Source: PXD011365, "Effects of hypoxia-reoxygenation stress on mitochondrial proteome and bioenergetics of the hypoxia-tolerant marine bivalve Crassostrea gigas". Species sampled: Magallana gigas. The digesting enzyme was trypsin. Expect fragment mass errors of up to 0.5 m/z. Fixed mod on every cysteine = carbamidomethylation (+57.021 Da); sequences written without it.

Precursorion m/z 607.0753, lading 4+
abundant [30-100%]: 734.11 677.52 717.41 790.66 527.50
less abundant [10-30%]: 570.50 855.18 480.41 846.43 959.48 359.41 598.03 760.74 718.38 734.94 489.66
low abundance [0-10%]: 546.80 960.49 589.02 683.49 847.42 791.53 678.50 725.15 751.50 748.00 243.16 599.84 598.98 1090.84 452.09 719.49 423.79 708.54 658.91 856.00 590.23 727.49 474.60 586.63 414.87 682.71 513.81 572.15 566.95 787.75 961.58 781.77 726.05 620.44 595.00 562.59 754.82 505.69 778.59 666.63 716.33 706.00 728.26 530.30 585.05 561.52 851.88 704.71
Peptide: KLNKPSIDIDNDILEPMWGVK
Confidence: 0.99
Modified residues: none
Theoretical neutral mass: 2424.2723 Da
Precursor mass error: -0.1 ppm
Matched intensity: 71%
Bonds covered: 5 of 20
Fragment matches: 359.41: y6++; 423.79: y7++; 480.41: y8++; 527.50: b14+++; 570.50: b15+++; 677.52: b12++; 717.41: y6; 718.38: y6 M+1; 734.11: b13++; 760.74: b20+++ or y20-H2O+++; 790.66: b14++; 846.43: y7; 847.42: y7 M+1; 855.18: b15++; 959.48: y8; 960.49: y8 M+1; 1090.84: b19++